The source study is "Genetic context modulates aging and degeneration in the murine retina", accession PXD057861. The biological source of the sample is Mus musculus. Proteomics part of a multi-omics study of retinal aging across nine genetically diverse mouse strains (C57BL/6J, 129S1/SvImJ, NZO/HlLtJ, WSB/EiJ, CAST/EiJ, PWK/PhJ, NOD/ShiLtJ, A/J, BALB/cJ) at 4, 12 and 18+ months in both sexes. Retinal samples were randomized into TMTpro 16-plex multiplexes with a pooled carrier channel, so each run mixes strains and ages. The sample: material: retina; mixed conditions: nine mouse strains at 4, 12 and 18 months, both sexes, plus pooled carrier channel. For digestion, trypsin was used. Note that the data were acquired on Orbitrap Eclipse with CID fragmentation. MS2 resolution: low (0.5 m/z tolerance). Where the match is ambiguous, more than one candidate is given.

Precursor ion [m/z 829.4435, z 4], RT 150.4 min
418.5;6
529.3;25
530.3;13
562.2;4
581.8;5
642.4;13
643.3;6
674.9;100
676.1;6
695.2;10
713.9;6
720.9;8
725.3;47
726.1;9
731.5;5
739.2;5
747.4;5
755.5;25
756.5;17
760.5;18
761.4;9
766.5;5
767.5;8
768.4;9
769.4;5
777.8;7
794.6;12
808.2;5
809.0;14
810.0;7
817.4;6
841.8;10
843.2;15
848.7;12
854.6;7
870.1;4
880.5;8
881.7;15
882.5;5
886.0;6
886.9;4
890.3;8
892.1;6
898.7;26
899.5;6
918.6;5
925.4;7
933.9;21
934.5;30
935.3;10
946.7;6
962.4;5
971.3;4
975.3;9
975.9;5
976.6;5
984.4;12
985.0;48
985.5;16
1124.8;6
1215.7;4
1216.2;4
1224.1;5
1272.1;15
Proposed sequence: [TMTpro]-LYWINEDGEEELATPPLDGIILPGVTR (prob. 99%)
Elemental formula: C145[13C]7H237N33[15N]2O47
Calculated mass: 3313.7407 Da
Precursor error: +1.3 ppm
Intensity explained: 48%
Bond coverage: 11 of 26
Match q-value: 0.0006
Protein: Branched-chain-amino-acid aminotransferase, cytosolic (Bcat1, P24288)
Precursor neutral mass: 3313.745 Da
Specificity: one end was not made by the enzyme
Peak identities: {"b1": 418.5, "y5": 529.3, "y6": 642.4, "y6 13C": 643.3, "y13++": 674.9, "y14++": 725.3, "y7": 755.5, "y15++": 760.5, "b3": 767.5, "b4": 880.5, "y17++": 881.7, "b12++": 898.7, "b13++": 933.9, "b14++": 985.0, "b19++": 1224.1}